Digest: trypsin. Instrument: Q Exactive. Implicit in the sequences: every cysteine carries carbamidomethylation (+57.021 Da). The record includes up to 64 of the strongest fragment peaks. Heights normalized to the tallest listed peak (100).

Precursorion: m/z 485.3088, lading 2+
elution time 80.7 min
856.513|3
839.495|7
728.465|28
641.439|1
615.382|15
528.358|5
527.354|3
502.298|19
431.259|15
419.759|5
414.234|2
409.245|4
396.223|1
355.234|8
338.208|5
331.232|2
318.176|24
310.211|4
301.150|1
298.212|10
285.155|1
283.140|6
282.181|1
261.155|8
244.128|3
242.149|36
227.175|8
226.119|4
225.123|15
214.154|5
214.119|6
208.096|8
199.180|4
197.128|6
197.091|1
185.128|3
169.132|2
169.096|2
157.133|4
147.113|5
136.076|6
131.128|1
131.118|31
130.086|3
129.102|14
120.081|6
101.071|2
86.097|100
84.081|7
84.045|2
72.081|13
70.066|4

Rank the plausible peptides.
1) LQLLAIGNK	99%

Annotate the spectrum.
86.10: immonium L/I
242.15: b2
728.47: y7
318.18: y3
502.30: y5
431.26: y4
615.38: y6
225.12: b2-NH3
129.10: y1-H2O
298.21: int LLA
261.16: y2
227.18: int LL
355.23: b3
839.50: y8-NH3
84.08: immonium K-NH3
147.11: y1
214.15: a2
338.21: b3-NH3
157.13: int LA-CO
199.18: int LL-CO
185.13: int LA
244.13: y2-NH3
130.09: y1-NH3
414.23: y4-NH3
101.07: immonium Q
84.05: immonium Q-NH3
301.15: y3-NH3
285.16: int IGN

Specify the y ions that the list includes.
y1, y2, y3, y4, y5, y6 and y7.

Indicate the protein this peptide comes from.
LLGL (MEDL_1869, A0A8S3PRL2), residues 253 to 261.